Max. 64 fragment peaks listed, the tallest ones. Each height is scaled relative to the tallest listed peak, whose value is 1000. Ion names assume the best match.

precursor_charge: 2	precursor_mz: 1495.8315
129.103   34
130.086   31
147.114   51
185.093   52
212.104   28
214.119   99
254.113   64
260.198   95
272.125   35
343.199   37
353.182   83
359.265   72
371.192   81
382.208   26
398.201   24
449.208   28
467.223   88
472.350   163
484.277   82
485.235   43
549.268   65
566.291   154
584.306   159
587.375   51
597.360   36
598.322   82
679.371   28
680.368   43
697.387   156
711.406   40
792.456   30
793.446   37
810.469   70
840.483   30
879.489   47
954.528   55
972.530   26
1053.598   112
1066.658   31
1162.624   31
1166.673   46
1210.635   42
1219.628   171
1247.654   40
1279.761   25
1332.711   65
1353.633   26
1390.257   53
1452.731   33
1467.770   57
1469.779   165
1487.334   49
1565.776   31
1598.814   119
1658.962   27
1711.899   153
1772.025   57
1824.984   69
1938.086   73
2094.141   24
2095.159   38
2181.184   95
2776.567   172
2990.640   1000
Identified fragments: y1-H2O (129.10) | y1-NH3 (130.09) | y1 (147.11) | PS internal (185.09) | NP internal (212.10) | b2 (214.12) | PSS-H2O internal (254.11) | y2 (260.20) | PSS internal (272.13) | y3 (359.27) | PSSV internal (371.19) | b4 (398.20) | b5-H2O (467.22) | y4 (472.35) | PSSVI internal (484.28) | b5 (485.24) | b6-H2O (566.29) | b6 (584.31) | y5 (587.38) | PSSVIL internal (597.36) | b7-H2O (679.37) | b7-NH3 (680.37) | b7 (697.39) | b8-H2O (792.46) | b8-NH3 (793.45) | b8 (810.47) | y8-H2O (840.48) | b9-H2O (879.49) | b10 (954.53) | y9 (972.53) | b11 (1053.60) | y10 (1162.62) | b12 (1166.67) | y11 (1219.63) | b13 (1279.76) | y12 (1332.71) | y13-NH3 (1452.73) | y13 (1469.78) | parent-NH3^2 (1487.33) | y14 (1598.81) | b16 (1658.96) | y15 (1711.90) | b17 (1772.03) | y16 (1824.98) | y17 (1938.09) | y19 (2094.14) | y19 isotope (2095.16) | y20 (2181.18) | parent (2990.64)
Interpretation: VNPSSVILSGVLLLEHLGW[Trp->Kynurenin]NEAADLVIK 90%
PTMs: oxidation to kynurenine on W19
Elemental formula: C136H224N34O41
Precursor error: -0.1 ppm
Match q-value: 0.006
Protein match: Isocitrate dehydrogenase [NADP] (icd, P39126)
Protein's organism: Bacillus subtilis
Observed mass: 2989.648 Da
Residues whose order the peaks leave open: V1-N2, P3-S4, N20-A23

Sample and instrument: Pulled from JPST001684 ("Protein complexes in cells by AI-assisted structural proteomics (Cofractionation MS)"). In terms of species, the sample is from Bacillus subtilis subsp. subtilis str. 168. Experimental condition: strain: 168. Protein cleavage by trypsin. Run on Q Exactive.